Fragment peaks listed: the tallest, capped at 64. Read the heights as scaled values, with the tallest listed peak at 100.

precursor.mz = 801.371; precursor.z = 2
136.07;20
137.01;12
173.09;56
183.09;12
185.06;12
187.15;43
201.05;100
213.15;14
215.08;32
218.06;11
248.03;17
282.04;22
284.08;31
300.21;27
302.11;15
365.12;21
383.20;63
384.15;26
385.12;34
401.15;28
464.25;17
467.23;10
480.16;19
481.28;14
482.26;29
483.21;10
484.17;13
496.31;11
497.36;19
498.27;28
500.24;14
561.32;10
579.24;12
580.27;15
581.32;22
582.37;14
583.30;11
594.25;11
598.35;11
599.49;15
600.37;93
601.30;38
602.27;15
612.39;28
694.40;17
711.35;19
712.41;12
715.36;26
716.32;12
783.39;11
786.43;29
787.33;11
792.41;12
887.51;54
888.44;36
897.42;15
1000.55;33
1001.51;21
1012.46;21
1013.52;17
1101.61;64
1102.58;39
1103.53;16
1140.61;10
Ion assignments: 187.15 = a2, 215.08 = b2, 284.08 = y2, 302.11 = b3, 385.12 = y3, 498.27 = y4, 594.25 = y5-H2O, 612.39 = y5, 694.40 = y11++ or y6-NH3, 711.35 = y6, 792.41 = parent-H2O++, 897.42 = y7, 1012.46 = y8, 1013.52 = y8 isotope, 1140.61 = y9
ID: DVSC[Carbamidomethyl]QDWVNLTEK[Label:13C(6)15N(2)] (0.99)
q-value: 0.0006
Observed mass: 1600.727 Da
Order not shown by the fragments: D1-V2, E12-K13

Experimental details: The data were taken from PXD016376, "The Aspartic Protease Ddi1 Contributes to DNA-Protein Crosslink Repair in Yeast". In terms of species, the sample is from Saccharomyces cerevisiae. Sample details: material: chromatin fraction. enzyme=trypsin. Run on Orbitrap Fusion, fragmented with HCD. Low-resolution MS/MS; allow 0.5 m/z on fragment masses.